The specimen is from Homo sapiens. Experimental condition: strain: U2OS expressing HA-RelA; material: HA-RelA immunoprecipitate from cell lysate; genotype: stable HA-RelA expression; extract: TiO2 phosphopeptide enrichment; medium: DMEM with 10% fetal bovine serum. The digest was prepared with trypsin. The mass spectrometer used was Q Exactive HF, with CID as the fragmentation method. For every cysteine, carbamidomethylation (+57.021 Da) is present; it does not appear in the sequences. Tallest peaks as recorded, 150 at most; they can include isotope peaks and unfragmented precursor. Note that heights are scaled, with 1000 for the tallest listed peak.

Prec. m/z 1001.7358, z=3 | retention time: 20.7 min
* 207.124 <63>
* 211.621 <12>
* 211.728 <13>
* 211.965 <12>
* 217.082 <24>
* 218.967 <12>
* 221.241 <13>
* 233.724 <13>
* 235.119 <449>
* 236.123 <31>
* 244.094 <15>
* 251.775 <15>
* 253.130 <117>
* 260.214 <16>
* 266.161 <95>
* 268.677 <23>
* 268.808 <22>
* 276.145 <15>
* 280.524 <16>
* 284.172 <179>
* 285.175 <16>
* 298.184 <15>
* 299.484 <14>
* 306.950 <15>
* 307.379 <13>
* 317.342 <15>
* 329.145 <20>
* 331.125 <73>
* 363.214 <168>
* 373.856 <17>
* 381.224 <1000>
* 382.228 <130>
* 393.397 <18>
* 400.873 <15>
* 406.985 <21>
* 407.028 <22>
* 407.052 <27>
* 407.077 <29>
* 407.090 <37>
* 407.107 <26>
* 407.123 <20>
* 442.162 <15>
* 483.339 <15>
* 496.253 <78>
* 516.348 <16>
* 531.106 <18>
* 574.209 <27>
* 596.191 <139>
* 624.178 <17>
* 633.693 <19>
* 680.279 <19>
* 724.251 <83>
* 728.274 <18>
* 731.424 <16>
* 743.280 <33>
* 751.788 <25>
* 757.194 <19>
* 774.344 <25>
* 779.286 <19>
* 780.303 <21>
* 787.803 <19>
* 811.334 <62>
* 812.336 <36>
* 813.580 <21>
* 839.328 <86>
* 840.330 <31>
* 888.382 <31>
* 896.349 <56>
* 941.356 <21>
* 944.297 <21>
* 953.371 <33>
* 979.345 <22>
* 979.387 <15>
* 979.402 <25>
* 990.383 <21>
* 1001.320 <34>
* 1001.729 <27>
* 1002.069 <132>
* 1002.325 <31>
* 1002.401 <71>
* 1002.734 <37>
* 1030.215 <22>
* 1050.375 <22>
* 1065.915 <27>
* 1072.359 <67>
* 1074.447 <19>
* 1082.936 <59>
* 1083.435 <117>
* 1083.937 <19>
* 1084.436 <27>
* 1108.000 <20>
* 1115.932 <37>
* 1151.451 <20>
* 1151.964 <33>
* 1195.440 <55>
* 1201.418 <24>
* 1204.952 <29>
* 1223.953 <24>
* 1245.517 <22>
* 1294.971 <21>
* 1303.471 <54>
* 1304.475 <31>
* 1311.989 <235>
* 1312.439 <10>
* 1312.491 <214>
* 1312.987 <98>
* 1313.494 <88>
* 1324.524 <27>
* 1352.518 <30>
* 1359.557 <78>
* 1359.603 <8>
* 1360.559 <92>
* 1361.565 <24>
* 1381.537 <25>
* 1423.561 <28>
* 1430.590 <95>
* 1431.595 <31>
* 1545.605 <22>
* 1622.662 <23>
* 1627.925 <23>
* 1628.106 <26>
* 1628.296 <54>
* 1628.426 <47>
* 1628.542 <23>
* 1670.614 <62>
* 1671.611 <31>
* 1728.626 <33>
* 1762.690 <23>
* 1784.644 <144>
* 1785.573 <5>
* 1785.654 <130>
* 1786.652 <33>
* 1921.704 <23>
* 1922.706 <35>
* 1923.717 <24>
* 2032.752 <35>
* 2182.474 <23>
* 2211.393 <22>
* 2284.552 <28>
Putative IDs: no reliable match
Measured neutral mass: 3002.186 Da